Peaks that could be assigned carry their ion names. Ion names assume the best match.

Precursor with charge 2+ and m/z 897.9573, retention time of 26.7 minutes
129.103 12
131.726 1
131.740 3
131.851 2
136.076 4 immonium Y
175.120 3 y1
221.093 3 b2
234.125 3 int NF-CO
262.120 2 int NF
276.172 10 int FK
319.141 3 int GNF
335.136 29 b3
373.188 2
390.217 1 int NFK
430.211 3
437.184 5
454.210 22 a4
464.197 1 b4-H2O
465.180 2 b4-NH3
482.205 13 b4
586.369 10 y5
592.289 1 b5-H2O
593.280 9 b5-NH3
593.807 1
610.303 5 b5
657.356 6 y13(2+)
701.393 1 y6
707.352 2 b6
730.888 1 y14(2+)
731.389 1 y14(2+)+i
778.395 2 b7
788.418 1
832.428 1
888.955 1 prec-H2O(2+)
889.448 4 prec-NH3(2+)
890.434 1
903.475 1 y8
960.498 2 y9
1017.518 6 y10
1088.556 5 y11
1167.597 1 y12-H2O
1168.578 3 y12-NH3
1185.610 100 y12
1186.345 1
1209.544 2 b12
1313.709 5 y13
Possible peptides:
#1 YGNFKPAGGAMDLNLAR	99%
Modifications: none
Elemental formula: C79H123N23O23S
Monoisotopic mass: 1793.8883 Da
Matched intensity: 88%
Cleavages seen: 11 of 16
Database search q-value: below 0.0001
Precursor neutral mass: 1793.900 Da
Order not fixed by the main ion series: Y1-G2, A10-M11, L13-A16

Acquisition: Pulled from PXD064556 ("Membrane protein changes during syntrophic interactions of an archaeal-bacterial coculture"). Species listed for the study: Nitratidesulfovibrio vulgaris str. Hildenborough and Methanococcus maripaludis S2. Conditions of this sample: material: whole cells; medium: CCMA medium, anaerobic, 37 °C; time: stationary phase. Digest: trypsin. Data were collected with HCD fragmentation on Orbitrap Exploris 480.